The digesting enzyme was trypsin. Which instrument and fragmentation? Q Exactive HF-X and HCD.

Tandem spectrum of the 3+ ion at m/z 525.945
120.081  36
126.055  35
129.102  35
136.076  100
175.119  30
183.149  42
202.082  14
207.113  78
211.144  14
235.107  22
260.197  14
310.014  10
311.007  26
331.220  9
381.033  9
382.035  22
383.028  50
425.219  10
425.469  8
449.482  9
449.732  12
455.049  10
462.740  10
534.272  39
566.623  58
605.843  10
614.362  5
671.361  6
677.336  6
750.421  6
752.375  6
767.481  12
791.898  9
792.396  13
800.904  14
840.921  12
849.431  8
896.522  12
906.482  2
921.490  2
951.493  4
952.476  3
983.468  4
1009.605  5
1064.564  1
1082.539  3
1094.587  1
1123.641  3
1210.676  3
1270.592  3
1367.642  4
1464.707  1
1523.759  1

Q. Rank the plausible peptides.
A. AYMSNLESHLAVLK
Match probability: 99%

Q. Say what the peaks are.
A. y1-H2O = 129.102, Y immonium = 136.076, a2 = 207.113, b2 = 235.107, y2 = 260.197, y11²⁺ = 605.843, y12²⁺ = 671.361, y7 = 767.481, y8 = 896.522, y9 = 1009.605, y10 = 1123.641, y11 = 1210.676

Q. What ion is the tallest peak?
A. The m/z 136.076 peak is Y immonium, meaning the immonium ion of tyrosine.

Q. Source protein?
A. Kinetochore protein NDC80 homolog (Ndc80, Q9D0F1), residues 312 to 325.

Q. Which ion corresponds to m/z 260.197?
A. That's y2 at m/z 260.197, in other words the last 2 residues (LK), charge 1+.

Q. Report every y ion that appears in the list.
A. y2, y7, y8, y9, y10, y11 and y12.